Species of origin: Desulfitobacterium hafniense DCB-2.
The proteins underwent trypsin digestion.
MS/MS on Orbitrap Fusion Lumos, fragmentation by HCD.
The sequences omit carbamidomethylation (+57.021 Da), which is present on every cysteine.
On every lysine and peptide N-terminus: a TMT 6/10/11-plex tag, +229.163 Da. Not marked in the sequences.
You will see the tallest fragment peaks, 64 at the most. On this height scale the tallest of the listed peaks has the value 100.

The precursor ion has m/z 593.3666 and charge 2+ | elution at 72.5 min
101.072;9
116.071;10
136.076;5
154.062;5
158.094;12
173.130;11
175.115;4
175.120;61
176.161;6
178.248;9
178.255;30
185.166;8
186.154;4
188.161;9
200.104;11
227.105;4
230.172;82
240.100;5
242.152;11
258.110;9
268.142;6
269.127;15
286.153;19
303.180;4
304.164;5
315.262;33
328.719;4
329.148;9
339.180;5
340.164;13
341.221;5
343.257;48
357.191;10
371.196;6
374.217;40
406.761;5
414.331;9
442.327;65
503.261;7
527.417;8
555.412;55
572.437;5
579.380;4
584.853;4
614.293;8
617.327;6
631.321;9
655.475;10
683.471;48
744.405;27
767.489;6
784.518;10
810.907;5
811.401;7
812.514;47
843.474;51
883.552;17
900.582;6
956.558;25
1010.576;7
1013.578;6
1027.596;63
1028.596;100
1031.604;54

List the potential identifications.
LVIQEAQR
Estimated probability: 0.99

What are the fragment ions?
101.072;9 [imm(Q)]
116.071;10 [?]
136.076;5 [?]
154.062;5 [?]
158.094;12 [y1-NH3]
173.130;11 [?]
175.115;4 [?]
175.120;61 [y1]
176.161;6 [?]
178.248;9 [?]
178.255;30 [?]
185.166;8 [?]
186.154;4 [?]
188.161;9 [?]
200.104;11 [internal AQ]
227.105;4 [?]
230.172;82 [cleaved tag]
240.100;5 [internal QE-H2O]
242.152;11 [internal IQ]
258.110;9 [internal QE]
268.142;6 [?]
269.127;15 [?]
286.153;19 [y2-NH3]
303.180;4 [y2]
304.164;5 [?]
315.262;33 [a1]
328.719;4 [?]
329.148;9 [internal QEA]
339.180;5 [?]
340.164;13 [?]
341.221;5 [internal VIQ]
343.257;48 [b1]
357.191;10 [y3-NH3]
371.196;6 [internal IQE]
374.217;40 [y3]
406.761;5 [?]
414.331;9 [a2]
442.327;65 [b2]
503.261;7 [y4]
527.417;8 [a3]
555.412;55 [b3]
572.437;5 [?]
579.380;4 [?]
584.853;4 [precursor-NH3 2+]
614.293;8 [y5-NH3]
617.327;6 [?]
631.321;9 [y5]
655.475;10 [a4]
683.471;48 [b4]
744.405;27 [y6]
767.489;6 [?]
784.518;10 [a5]
810.907;5 [?]
811.401;7 [?]
812.514;47 [b5]
843.474;51 [y7]
883.552;17 [b6]
900.582;6 [?]
956.558;25 [?]
1010.576;7 [?]
1013.578;6 [?]
1027.596;63 [?]
1028.596;100 [?]
1031.604;54 [?]

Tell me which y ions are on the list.
y1, y2, y3, y4, y5, y6 and y7.

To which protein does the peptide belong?
peptidylprolyl isomerase (Dhaf_0132, B8FZB8), residues 86 to 93.

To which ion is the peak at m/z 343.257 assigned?
The peak at m/z 343.257 is the ion b1, which here means the first residue (L), charge 1+.